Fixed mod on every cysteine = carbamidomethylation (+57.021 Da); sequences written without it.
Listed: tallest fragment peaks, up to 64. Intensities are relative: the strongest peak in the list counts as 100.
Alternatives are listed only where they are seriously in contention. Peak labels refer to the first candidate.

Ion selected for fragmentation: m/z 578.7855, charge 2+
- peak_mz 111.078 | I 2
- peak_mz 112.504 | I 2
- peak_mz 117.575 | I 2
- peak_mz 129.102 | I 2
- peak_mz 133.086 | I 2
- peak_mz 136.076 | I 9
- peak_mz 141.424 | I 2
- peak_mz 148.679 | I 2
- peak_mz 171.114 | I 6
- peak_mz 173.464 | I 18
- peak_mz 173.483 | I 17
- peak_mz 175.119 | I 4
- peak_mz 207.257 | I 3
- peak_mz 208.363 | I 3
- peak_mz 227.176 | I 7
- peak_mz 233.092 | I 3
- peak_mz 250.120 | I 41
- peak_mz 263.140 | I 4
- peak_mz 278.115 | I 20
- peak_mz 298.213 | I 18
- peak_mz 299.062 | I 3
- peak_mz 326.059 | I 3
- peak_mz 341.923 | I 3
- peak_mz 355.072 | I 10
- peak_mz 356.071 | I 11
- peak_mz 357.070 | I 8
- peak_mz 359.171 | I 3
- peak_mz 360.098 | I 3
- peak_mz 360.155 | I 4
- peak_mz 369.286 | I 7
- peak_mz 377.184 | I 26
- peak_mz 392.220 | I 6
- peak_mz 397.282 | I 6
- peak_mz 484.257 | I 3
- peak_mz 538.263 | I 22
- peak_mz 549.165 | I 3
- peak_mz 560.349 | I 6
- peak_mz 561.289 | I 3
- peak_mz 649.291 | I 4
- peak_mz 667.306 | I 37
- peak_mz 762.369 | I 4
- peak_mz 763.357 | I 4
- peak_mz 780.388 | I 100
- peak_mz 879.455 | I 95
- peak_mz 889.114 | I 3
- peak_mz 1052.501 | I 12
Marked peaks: y1 at 175.119, y4 at 538.263, y5 at 667.306, y6 at 780.388, y7 at 879.455, b2 at 278.115, b3 at 377.184, y5-H2O at 649.291, y6-H2O at 762.369, y6-NH3 at 763.357, b3-H2O at 359.171, b3-NH3 at 360.155, a2 at 250.120, internal-YV at 263.140, immonium Y at 136.076
Peptide matches: {"NYVIESFER": "99%"}
Share of listed intensity explained: 68% | Cleavages seen: 5 of 8 | Source protein: Methylthioribose-1-phosphate isomerase (mri1, B6K4Q2) | Location: 73-81 | Protein's organism: Schizosaccharomyces japonicus | Precursor neutral mass: 1155.556 Da | Order taken from the database: N1-Y2, S6-E8

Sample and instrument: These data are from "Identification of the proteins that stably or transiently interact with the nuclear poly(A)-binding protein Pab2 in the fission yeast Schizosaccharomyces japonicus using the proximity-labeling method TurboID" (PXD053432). Organism: Schizosaccharomyces japonicus. Sample details: material: vegetative cells; genotype: parental strain (untagged); treatment: no bait (parental control); extract: streptavidin enrichment of biotinylated proteins. The digesting enzyme was trypsin. The spectra come from Orbitrap Fusion, and fragmentation was by HCD.